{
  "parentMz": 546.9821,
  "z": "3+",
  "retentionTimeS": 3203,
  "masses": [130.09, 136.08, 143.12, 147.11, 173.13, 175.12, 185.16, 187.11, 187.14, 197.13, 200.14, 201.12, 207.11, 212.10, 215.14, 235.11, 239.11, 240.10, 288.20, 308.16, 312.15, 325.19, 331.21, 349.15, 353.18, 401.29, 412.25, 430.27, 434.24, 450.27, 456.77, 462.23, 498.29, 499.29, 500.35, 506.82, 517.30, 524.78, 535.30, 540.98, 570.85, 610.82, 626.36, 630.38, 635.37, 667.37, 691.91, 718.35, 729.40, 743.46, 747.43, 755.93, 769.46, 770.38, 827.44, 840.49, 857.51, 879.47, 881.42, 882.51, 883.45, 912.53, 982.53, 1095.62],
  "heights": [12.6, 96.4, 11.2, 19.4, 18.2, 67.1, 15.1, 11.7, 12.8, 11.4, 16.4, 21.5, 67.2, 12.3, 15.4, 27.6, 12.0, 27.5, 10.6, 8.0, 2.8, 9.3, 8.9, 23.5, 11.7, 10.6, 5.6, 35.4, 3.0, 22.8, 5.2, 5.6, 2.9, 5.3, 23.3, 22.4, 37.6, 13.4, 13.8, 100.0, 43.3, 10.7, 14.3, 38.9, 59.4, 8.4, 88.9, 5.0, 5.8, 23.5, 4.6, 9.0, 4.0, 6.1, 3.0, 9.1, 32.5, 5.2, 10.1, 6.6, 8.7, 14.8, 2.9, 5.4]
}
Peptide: QQLEQIRQDVLIR
Conf.: confident
Modifications: none
Elemental formula: C70H123N23O22
Explained peaks: y1 (175.12), b2-H2O (239.11), b2-NH3 (240.10), y2 (288.20), b3-NH3 (353.18), y3 (401.29), y7++ (450.27), y4 (500.35), y8++ (506.82), parent-H2O+++ (540.98), y9++ (570.85), b10-H2O++ (610.82), y10-H2O++ (626.36), y10++ (635.37), b11-H2O++ (667.37), y11++ (691.91), y12-NH3++ (747.43), y12++ (755.93), b7-NH3 (879.47), y7-NH3 (882.51)

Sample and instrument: The protease here was trypsin. Spectra were acquired on Q Exactive.